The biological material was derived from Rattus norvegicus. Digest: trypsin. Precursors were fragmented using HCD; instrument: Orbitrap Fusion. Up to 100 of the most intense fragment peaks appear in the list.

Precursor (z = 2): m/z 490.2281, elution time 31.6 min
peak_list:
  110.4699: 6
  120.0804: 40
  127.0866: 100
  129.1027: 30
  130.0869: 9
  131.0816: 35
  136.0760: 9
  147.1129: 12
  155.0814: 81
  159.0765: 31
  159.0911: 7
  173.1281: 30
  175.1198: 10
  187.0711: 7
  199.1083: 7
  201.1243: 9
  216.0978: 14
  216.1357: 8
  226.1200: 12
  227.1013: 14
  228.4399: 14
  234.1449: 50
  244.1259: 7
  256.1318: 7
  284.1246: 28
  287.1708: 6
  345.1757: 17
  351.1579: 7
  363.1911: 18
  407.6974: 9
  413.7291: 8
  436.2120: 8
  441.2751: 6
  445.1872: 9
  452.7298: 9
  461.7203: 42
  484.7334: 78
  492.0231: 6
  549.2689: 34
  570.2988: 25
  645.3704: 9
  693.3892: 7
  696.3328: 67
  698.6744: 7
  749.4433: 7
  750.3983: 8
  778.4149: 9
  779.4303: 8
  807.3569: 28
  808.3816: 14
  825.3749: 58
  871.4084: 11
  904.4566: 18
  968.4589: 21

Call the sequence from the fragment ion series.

For precursor m/z 490.2281 and charge 2+: neutral mass 978.442 Da.

y ladder, starting at 19.018 for water plus a proton, read from the C-terminus:
y1 147.1129: +128.0951 = K
y2 234.1449: +87.0320 = S
y3 363.1911: +129.0462 = E
y4 549.2689: +186.0778 = W
y5 696.3328: +147.0639 = F
y6 825.3749: +129.0421 = E
From the end of the y ladder to the whole peptide (MH+): 154.07 = a mass that would fit G + P

Series: b; read from: N-terminus; start: a proton (1.007):
b2 155.0814: +154.0741 = a mass that would fit G + P
b3 284.1246: +129.0432 = E

The steps fix (154.0741 Da)EFWESK, where a mass stands for residues that they leave open.

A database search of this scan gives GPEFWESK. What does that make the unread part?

Gap 154.0741 -> GP (154.074)
Its calculated mass is 978.445 Da, and the precursor gives 978.442.

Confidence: near certain, 99%
What each peak is:
147.1129  y1 +K
234.1449  y2 +S
363.1911  y3 +E
549.2689  y4 +W
696.3328  y5 +F
825.3749  y6 +E
461.7203  y7++ +P
155.0814  b2 +GP
284.1246  b3 +E
129.1027  y1-H2O
130.0869  y1-NH3
216.1357  y2-H2O
345.1757  y3-H2O
807.3569  y6-H2O
127.0866  a2
256.1318  a3
199.1083  int PE-CO
227.1013  int PE
120.0804  imm. F
159.0911  imm. W